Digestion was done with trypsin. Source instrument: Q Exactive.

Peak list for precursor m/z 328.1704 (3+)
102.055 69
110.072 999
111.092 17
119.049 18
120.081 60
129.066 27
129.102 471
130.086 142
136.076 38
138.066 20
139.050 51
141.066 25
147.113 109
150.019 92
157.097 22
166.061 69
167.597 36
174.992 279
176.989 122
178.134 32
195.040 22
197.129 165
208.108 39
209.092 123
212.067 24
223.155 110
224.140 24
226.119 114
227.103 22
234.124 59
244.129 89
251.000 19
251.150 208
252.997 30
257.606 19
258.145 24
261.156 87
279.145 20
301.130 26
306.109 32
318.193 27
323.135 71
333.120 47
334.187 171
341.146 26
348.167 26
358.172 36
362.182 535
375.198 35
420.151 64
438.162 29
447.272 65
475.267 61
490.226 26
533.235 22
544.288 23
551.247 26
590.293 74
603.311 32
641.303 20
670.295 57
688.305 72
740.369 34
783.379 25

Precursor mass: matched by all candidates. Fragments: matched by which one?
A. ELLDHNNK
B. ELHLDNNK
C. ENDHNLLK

Answer: B
How many b and y ions match? 4 for A, 6 for B and 1 for C.

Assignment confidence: firm
Peak identities: a1 102.055, imm. H 110.072, y1-H2O 129.102, y1-NH3 130.086, y1 147.113, internal LH-CO 223.155, y2-NH3 244.129, internal LH 251.150, y2 261.156, y3-NH3 358.172, b3-H2O 362.182, y3 375.198, b4-H2O 475.267, y4 490.226, b5-H2O 590.293, y5 603.311, y6 740.369